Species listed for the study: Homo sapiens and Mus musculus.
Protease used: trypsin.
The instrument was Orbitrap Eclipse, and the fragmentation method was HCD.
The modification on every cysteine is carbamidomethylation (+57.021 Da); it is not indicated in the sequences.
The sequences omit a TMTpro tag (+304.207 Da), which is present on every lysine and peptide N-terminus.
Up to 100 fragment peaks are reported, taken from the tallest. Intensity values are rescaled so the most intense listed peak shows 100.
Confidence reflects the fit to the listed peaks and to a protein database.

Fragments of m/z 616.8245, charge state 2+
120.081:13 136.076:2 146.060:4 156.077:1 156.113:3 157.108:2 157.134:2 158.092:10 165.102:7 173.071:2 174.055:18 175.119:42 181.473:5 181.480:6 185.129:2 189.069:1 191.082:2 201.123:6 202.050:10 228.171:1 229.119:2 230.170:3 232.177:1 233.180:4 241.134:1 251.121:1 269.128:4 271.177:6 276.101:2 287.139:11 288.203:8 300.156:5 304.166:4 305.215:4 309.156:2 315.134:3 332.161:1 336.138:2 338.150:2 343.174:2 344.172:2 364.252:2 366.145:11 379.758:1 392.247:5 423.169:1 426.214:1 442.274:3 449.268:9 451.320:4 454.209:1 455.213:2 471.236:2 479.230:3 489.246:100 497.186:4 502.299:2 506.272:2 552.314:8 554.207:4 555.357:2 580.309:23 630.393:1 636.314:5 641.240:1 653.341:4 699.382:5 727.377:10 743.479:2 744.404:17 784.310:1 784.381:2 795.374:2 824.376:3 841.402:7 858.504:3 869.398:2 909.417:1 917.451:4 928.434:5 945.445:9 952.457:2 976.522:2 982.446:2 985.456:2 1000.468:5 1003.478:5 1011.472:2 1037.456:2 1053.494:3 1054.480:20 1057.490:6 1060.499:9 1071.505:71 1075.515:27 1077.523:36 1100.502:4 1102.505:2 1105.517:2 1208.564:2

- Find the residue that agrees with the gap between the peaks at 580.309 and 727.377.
  Here the gap is 147.068, a match for phenylalanine (F) with its residue mass of 147.068.

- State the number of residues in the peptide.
  The peptide has 7 residues.

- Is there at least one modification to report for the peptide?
  Yes, it carries dioxidation on W5.

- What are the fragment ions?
  175.119 (y1 +R) | 288.203 (y2 +L) | 506.272 (y3 +W[+31.9898]) | 653.341 (y4 +F) | 784.381 (y5 +M) | 841.402 (y6 +G) | 392.247 (b1 +S) | 449.268 (b2 +G) | 580.309 (b3 +M) | 727.377 (b4 +F) | 945.445 (b5 +W[+31.9898]) | 157.108 (y1-H2O) | 158.092 (y1-NH3) | 271.177 (y2-NH3) | 489.246 (y3-NH3) | 636.314 (y4-NH3) | 824.376 (y6-NH3) | 364.252 (a1) | 552.314 (a3) | 699.382 (a4) | 917.451 (a5) | 336.138 (GMF internal) | 479.230 (FW[+31.9898]L internal) | 497.186 (MFW[+31.9898] internal) | 554.207 (GMFW[+31.9898] internal) | 120.081 (imm F) | 305.215 (cleaved tag)

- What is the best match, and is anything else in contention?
  SGMFW[+31.9898]LR 0.90

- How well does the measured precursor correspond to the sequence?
  Calculated m/z: 616.8245; error: 0.0 ppm.

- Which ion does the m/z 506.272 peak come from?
  m/z 506.272 represents y3, namely the last 3 residues (WLR), charge 1+.

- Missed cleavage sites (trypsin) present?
  None.